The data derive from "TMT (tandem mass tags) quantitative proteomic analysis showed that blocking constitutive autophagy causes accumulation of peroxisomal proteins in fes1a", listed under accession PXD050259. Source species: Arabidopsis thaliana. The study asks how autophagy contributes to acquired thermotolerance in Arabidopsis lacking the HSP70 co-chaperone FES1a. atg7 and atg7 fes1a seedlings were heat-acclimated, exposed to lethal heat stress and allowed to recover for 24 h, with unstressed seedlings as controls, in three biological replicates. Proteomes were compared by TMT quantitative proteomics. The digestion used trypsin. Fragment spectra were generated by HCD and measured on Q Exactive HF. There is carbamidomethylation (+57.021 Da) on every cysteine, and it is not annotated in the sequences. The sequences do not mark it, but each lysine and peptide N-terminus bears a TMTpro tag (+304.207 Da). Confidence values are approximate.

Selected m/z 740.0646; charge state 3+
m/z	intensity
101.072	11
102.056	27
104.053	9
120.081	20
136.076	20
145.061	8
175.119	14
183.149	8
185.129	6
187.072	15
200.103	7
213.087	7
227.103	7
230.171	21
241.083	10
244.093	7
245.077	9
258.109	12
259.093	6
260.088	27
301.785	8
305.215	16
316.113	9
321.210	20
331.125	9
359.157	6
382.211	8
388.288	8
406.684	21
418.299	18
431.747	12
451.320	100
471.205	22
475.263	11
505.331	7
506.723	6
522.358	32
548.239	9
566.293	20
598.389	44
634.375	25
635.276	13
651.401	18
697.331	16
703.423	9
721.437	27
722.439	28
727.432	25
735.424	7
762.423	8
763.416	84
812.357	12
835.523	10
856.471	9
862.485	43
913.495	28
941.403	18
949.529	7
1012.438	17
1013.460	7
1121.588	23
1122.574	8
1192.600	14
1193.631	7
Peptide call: ISQ[+0.9840]EVSGDALGEEFK
Estimated probability: 50%
Runners-up: LSQ[+0.9840]EVSGDALGEEFK, 50%
Marked peaks (first sequence):
  451.320 y1+
  763.416 b4+
  598.389 y2+
  862.485 b5+
  913.495 y5+
  102.056 imm E
  260.088 int. SGD
  727.432 y3+
  634.375 b3+
  120.081 imm F
  418.299 b1+
  305.215 tag ion
  1192.600 b9+
  856.471 y4+
  316.113 int. GEE
  331.125 int. SGDA
  505.331 b2+
  735.424 a4+
  244.093 int. GDA
  359.157 int. VSGD